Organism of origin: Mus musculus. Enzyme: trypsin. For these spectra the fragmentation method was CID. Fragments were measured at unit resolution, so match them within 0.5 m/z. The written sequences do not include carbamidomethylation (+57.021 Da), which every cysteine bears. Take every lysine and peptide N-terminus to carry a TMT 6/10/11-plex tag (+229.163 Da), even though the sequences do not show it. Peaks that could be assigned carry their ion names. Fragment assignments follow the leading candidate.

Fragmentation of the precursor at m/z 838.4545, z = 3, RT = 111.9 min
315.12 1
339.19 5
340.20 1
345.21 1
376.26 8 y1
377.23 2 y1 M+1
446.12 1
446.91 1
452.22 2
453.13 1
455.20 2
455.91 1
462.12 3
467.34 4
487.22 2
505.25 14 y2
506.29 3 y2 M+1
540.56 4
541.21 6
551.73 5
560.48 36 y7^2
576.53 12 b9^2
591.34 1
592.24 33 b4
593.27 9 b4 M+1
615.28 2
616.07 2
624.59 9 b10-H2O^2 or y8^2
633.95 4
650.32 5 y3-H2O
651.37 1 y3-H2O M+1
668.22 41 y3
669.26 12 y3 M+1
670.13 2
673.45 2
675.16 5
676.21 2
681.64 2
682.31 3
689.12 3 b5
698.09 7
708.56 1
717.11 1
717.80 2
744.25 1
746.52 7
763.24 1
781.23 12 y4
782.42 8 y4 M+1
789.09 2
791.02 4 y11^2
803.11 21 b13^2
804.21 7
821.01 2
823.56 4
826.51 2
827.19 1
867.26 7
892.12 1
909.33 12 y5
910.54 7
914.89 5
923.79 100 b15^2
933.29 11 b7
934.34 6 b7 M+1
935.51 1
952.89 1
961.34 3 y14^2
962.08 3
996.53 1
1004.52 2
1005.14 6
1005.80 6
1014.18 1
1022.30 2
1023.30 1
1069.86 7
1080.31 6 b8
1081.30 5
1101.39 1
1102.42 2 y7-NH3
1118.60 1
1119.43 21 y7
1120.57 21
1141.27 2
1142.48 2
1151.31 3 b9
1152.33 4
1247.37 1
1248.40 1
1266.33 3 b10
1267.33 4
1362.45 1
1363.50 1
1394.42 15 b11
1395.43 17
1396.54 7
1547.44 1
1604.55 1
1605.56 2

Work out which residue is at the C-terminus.
K = lysine.

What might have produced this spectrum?
1) AAGYPPFFADQPIQIYEK (0.99)